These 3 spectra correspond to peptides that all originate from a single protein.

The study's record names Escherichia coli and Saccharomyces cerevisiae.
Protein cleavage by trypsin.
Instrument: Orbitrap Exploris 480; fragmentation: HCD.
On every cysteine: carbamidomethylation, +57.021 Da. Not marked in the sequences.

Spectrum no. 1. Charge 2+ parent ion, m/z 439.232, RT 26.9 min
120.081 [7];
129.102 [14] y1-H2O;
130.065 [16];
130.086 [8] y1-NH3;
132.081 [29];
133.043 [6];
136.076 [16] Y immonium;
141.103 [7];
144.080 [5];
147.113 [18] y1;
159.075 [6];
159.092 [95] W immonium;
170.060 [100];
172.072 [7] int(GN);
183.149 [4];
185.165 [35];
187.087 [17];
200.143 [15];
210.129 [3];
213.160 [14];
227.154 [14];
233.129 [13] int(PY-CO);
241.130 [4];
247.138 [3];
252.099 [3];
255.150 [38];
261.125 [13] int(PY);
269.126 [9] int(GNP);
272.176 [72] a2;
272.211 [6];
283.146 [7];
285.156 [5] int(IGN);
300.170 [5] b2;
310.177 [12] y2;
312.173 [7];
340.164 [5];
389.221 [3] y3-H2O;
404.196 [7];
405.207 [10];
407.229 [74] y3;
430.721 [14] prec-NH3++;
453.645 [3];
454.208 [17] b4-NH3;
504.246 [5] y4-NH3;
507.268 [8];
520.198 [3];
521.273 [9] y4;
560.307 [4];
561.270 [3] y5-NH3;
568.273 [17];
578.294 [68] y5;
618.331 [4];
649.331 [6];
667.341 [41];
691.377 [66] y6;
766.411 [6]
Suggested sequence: WIGNPYK [near certain, 99%]

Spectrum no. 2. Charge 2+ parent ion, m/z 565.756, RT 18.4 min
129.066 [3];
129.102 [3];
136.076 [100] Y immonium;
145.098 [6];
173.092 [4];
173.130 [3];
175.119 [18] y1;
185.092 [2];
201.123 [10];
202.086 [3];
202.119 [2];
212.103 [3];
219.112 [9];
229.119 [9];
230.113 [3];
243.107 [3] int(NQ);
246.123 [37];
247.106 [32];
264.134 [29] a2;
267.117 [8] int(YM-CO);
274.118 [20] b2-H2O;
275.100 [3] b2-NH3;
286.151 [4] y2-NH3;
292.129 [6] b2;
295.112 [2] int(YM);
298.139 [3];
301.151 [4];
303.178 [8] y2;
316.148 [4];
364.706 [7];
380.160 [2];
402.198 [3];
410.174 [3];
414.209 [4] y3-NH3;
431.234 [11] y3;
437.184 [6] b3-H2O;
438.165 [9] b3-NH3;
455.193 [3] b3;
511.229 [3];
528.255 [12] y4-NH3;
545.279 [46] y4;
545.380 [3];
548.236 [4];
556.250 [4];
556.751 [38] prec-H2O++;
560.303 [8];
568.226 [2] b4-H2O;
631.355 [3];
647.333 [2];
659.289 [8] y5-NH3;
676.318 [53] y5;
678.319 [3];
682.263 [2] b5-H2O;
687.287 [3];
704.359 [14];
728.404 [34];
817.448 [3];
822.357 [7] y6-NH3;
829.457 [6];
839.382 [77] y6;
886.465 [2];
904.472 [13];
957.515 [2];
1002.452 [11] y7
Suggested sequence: QYYMNQQR [near certain, 99%]

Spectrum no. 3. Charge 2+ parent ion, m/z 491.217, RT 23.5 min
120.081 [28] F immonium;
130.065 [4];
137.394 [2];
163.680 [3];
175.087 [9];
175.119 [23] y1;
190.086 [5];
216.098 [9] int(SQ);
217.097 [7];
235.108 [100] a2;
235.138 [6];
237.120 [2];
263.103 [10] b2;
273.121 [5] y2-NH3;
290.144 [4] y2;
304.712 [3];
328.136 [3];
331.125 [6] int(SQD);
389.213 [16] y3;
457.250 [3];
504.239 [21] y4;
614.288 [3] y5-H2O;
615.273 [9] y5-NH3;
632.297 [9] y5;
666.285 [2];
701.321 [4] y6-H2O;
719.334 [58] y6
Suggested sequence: DFSQDVDR [near certain, 99%]

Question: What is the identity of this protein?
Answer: Phosphoethanolamine transferase EptC (eptC, P0CB39, Escherichia coli).

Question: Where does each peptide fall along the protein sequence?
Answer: QYYMNQQR (350-357), DFSQDVDR (506-513), WIGNPYK (552-558).

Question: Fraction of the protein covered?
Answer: The protein has 577 residues and they cover 23 of them (4%).